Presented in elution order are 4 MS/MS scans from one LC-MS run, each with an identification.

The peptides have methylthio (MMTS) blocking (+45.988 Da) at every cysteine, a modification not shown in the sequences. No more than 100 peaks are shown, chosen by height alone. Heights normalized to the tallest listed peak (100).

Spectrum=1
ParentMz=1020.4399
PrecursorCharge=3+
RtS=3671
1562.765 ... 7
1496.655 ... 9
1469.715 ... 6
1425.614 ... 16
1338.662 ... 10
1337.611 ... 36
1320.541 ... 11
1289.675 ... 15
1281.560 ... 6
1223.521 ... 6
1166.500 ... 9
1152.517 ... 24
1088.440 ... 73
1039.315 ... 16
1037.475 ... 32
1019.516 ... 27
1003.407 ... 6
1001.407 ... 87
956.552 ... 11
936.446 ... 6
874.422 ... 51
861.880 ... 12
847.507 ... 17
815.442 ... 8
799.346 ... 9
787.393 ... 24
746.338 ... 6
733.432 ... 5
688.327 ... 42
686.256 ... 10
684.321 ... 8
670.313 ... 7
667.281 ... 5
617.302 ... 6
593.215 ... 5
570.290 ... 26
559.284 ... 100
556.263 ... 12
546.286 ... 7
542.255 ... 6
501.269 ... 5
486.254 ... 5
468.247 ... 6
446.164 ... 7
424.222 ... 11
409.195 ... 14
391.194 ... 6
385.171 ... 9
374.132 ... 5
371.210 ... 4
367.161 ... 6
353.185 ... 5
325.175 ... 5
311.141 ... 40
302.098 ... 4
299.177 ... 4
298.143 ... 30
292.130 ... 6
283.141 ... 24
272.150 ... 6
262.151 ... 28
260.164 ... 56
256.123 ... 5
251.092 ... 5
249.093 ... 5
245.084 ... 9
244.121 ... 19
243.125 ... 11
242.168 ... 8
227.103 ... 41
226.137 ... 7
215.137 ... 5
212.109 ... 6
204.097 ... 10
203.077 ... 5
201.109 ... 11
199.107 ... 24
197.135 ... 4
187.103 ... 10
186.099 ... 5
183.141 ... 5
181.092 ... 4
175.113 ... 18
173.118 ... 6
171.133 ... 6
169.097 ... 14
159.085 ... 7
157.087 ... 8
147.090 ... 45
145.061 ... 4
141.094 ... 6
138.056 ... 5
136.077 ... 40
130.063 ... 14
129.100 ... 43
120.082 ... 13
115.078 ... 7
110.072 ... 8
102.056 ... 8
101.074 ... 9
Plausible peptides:
  KLEMDEEYQGNPEASGEDYSVEPAESR [firm, 99%]
Precursor mass error: -0.2 ppm | Residues the ladder does not order: K1-D5, E7-Q9, P12-E13, S15-G16, D18-Y19, P23-A24, S26-R27
Assigned peaks:
102.056  Imm-E
136.077  Imm-Y
243.125  b4-17^2
262.151  y2
302.098  int GED
385.171  int PEAS
391.194  y3
542.255  y5-17
559.284  y5
617.302  b5
670.313  y6-18
688.327  y6
746.338  b6
787.393  y7
861.880  y16^2
874.422  y8
1003.407  b18-17^2
1152.517  y10
1166.500  b9
1223.521  b10
1281.560  y11
1320.541  b11-17
1425.614  y13
1496.655  y14

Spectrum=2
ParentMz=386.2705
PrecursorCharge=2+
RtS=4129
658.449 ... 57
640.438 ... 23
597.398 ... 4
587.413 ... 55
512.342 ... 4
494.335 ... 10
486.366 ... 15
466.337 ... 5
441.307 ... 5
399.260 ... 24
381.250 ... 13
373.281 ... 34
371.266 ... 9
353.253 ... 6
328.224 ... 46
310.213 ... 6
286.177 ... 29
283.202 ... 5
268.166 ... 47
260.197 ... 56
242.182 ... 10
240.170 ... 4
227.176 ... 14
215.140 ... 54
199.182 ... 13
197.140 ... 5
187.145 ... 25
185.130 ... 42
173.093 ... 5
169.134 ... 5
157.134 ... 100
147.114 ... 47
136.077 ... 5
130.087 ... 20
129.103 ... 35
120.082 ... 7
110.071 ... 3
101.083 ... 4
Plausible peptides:
  LATLLLK [firm, 99%]
Precursor mass error: -0.2 ppm | Residues the ladder does not order: none
Assigned peaks:
129.103  y1-18
130.087  y1-17
147.114  y1
157.134  a2
173.093  int AT
185.130  b2
187.145  int TL-28
199.182  int LL-28
215.140  int TL
227.176  int LL
260.197  y2
268.166  b3-18
286.177  b3
310.213  int TLL-18
328.224  int TLL
371.266  a4
373.281  y3
381.250  b4-18
399.260  b4
441.307  int TLLL
486.366  y4
494.335  b5-18
512.342  b5
587.413  y5
640.438  y6-18
658.449  y6

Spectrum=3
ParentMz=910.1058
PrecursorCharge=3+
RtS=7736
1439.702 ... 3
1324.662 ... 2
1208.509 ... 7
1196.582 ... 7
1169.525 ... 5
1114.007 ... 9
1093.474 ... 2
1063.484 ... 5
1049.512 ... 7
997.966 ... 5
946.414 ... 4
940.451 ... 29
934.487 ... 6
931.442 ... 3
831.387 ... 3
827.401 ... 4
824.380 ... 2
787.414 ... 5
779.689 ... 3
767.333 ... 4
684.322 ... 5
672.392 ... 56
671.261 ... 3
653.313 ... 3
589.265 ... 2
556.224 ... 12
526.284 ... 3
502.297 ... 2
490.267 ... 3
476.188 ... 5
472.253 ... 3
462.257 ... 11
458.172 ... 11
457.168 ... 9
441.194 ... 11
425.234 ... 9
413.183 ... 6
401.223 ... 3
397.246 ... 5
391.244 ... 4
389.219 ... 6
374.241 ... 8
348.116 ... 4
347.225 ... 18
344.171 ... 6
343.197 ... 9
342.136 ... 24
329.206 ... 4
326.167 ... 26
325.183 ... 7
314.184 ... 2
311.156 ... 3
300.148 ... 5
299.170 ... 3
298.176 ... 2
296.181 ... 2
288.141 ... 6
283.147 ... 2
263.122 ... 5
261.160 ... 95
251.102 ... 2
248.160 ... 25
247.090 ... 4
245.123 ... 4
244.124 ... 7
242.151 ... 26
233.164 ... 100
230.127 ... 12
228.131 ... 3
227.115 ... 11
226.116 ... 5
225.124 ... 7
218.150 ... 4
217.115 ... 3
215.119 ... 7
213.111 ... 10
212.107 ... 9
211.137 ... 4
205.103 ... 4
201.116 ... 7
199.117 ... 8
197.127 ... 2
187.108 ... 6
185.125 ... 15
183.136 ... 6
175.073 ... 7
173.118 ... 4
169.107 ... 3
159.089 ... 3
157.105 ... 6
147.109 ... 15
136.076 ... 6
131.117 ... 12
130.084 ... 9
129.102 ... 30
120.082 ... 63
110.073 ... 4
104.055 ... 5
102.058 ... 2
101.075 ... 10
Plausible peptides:
  LFIQTMDPEDVDKFDFDPLDVTK [firm, 99%]
Precursor mass error: -1.2 ppm | Residues the ladder does not order: L1-F2, P8-E9, D10-V11, P18-L19, T22-K23
Assigned peaks:
104.055  Imm-M
120.082  Imm-F
129.102  y1-18
130.084  y1-17
233.164  a2
242.151  int IQ
248.160  y2
261.160  b2
343.197  int IQT
347.225  y3
374.241  b3
389.219  int FIQ
441.194  int PEDV
462.257  y4
490.267  int FIQT
502.297  b4
526.284  int PLDVT
556.224  int PEDVD
672.392  y6
684.322  int PEDVDK
787.414  y7
827.401  y14^2
831.387  b14-18^2
931.442  y16-18^2
934.487  y8
940.451  y16^2
997.966  y17^2
1049.512  y9
1063.484  y18^2
1114.007  y19^2
1169.525  y20-17^2
1196.582  y10
1324.662  y11
1439.702  y12

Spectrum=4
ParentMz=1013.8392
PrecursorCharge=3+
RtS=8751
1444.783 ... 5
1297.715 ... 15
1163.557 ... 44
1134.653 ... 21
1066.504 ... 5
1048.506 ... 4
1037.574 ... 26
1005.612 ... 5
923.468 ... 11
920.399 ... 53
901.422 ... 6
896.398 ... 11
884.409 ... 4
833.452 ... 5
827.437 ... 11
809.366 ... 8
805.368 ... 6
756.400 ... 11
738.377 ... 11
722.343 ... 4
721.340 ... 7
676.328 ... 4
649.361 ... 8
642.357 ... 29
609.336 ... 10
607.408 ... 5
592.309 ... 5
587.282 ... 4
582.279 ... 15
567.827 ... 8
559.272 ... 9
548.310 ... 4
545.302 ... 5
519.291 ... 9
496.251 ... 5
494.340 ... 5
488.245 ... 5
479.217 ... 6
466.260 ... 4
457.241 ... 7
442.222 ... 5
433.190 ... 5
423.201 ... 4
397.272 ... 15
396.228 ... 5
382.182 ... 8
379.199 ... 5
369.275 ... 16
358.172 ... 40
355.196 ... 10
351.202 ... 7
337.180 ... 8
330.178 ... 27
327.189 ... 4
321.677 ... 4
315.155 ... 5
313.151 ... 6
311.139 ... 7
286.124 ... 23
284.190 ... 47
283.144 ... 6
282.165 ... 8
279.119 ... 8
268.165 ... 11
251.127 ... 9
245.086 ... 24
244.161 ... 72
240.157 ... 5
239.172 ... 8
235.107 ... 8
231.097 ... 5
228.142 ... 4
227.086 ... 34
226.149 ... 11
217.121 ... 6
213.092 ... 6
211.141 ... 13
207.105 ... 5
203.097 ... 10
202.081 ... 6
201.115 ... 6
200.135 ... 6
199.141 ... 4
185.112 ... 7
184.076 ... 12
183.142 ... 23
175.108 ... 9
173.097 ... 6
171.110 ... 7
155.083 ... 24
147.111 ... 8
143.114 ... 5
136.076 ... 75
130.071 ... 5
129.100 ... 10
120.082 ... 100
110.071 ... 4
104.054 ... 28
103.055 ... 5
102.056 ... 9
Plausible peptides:
  LGLLPIGNNIEYFMATEPGLSSYAEDPK [firm, 99%]
Precursor mass error: +0.4 ppm | Residues the ladder does not order: L1-G2, L3-P5, G7-I10, M14-E17, G19-L20, S22-Y23, E25-D26
Assigned peaks:
102.056  Imm-E
104.054  Imm-M
120.082  Imm-F
136.076  Imm-Y
147.111  y1
171.110  b2
244.161  y2
268.165  int PIG
355.196  int PGLS
488.245  y4
494.340  b5
496.251  int PIGNN
559.272  y5
582.279  y11^2
607.408  b6
609.336  int PIGNNI
809.366  y7
896.398  y8
1005.612  b10
1048.506  y10-18
1066.504  y10
1134.653  b11
1163.557  y11
1297.715  b12
1444.783  b13

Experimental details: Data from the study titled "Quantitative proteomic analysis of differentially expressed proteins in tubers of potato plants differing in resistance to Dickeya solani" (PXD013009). The sample was obtained from Solanum tuberosum. Conditions of this sample: material: tuber tissue. Digestion protease: trypsin. MS instrument: Q Exactive.